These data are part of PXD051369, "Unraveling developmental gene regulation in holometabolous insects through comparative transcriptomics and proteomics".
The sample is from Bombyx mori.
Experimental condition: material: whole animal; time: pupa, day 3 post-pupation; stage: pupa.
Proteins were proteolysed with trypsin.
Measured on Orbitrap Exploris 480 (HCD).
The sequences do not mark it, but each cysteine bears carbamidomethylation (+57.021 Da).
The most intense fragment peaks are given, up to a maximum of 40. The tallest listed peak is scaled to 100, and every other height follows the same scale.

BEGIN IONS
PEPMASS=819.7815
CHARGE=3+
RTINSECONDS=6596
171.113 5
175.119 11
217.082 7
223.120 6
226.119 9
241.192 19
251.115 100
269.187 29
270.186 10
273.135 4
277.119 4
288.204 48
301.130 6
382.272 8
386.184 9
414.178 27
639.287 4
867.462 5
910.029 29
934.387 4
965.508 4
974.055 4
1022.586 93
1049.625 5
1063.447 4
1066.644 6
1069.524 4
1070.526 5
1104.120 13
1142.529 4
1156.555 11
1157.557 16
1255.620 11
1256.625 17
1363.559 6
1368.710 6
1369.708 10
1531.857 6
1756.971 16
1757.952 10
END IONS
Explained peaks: 175.119 [y1 +R], 288.204 [y2 +L], 1066.644 [y9], 910.029 [y17(2+)], 974.055 [y18(2+) +Q], 1022.586 [y19(2+) +P], 1104.120 [y20(2+) +Y], 251.115 [b2 +[Acetyl]-AH], 414.178 [b3 +Y], 639.287 [b5 +PQ], 1049.625 [y9-NH3], 223.120 [a2], 386.184 [a3], 226.119 [int(PQ)], 273.135 [int(HY-CO)], 301.130 [int(HY)]
Candidates:
- [Acetyl]-AHYPQPASLEAALPLLSRPDLR - probable, 90%
Modifications: acetylation on the N-terminus; Elemental formula: C111H177N31O32; Calculated monoisotopic mass: 2456.3176 Da; Mass error: +2.1 ppm; Cleavages seen: 7 of 21; Order not shown by the fragments: A1-H2, P6-L13, P14-D20